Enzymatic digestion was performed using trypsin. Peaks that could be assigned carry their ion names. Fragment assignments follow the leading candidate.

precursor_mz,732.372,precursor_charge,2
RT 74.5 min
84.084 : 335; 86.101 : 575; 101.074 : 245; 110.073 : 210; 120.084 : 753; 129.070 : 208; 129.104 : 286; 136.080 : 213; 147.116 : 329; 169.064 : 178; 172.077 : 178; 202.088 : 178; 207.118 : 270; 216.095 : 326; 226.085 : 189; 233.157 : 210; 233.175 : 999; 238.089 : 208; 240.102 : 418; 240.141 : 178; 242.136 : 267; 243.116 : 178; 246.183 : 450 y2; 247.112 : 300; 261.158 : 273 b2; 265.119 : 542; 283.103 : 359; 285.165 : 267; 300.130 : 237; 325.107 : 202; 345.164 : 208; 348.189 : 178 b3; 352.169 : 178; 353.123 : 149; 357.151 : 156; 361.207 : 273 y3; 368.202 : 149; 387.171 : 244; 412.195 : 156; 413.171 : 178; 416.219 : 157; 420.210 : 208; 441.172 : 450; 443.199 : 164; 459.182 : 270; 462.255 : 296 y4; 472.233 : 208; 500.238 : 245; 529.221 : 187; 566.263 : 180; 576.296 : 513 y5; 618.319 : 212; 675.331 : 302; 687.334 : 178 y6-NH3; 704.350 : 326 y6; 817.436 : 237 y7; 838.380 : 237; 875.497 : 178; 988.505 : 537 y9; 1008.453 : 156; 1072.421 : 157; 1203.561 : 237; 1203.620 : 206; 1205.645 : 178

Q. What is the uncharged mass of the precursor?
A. That works out to 1462.729 Da: (m/z − 1.00728) × 2.

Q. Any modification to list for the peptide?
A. No, there is none to report.

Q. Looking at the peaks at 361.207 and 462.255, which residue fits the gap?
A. A difference of 101.048 is observed; it matches threonine (T), residue mass 101.048.

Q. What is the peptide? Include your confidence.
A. IFSQGNIQNTDVK
Probability: 99%
Alternatives: -

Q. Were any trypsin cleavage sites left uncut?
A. No missed cleavages.